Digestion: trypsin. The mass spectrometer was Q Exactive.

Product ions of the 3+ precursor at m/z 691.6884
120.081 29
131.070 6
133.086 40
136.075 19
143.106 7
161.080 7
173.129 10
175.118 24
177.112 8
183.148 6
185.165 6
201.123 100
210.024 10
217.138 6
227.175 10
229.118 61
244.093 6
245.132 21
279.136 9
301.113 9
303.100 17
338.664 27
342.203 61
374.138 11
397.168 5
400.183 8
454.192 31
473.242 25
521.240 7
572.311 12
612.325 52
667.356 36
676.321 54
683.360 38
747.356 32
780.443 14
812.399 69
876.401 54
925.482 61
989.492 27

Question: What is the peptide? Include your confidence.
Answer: DILMVVGNEIIEAPM(ox)AWR, probability 0.98

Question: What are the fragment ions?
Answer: y1 (175.12), a2 (201.12), internal-LM-CO (217.14), internal-IL (227.18), b2 (229.12), internal-NE (244.09), internal-LM (245.13), internal-GNE (301.11), y5^2+ (338.66), b3 (342.20), internal-VGNE (400.18), b4 (473.24), b5 (572.31), y5-CH4SO (612.33), y5 (676.32), y6-CH4SO (683.36), y6 (747.36), y7-CH4SO (812.40), y7 (876.40), y8-CH4SO (925.48), y8 (989.49)

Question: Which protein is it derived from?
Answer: Glycine amidinotransferase, mitochondrial (Gatm, Q9D964), residues 170 to 187.

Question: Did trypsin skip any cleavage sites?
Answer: Missed sites: 0.